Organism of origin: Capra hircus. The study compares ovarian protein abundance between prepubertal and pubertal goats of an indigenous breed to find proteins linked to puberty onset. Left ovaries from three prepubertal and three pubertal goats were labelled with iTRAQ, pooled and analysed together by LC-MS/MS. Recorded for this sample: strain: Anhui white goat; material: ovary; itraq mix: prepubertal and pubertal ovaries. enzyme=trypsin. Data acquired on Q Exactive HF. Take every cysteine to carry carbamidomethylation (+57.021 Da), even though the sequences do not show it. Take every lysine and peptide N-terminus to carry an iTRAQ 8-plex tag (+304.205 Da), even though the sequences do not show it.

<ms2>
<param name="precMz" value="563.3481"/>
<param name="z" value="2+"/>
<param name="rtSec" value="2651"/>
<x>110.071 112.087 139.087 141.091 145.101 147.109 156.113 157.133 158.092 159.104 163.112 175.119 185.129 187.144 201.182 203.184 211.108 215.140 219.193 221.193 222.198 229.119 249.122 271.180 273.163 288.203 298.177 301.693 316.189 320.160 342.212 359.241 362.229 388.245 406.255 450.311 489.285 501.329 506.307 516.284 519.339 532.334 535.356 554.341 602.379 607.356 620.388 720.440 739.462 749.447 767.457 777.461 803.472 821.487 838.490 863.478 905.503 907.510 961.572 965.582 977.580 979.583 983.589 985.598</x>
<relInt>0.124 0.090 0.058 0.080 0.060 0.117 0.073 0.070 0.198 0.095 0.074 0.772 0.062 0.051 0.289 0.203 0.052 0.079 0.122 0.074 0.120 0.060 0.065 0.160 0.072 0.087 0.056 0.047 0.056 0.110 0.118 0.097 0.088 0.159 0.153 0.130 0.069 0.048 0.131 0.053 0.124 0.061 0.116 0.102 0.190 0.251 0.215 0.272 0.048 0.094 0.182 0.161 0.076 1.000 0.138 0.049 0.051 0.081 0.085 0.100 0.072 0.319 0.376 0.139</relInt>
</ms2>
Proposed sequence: TLTFALR
Posterior probability: 0.99
Modified residues: only the fixed ones
Explained intensity: 41%
Measured neutral mass: 1124.682 Da
Residues the ladder does not order: none
Peak identities: 175.119 = y1 | 288.203 = y2 | 359.241 = y3 | 506.307 = y4 | 607.356 = y5 | 720.440 = y6 | 406.255 = b1 | 519.339 = b2 | 620.388 = b3 | 767.457 = b4 | 838.490 = b5 | 158.092 = y1-NH3 | 271.180 = y2-NH3 | 342.212 = y3-NH3 | 489.285 = y4-NH3 | 501.329 = b2-H2O | 602.379 = b3-H2O | 749.447 = b4-H2O | 739.462 = a4 | 554.341 = parent-H2O 2+ | 320.160 = int(TFA) | 112.087 = R-NH3 immonium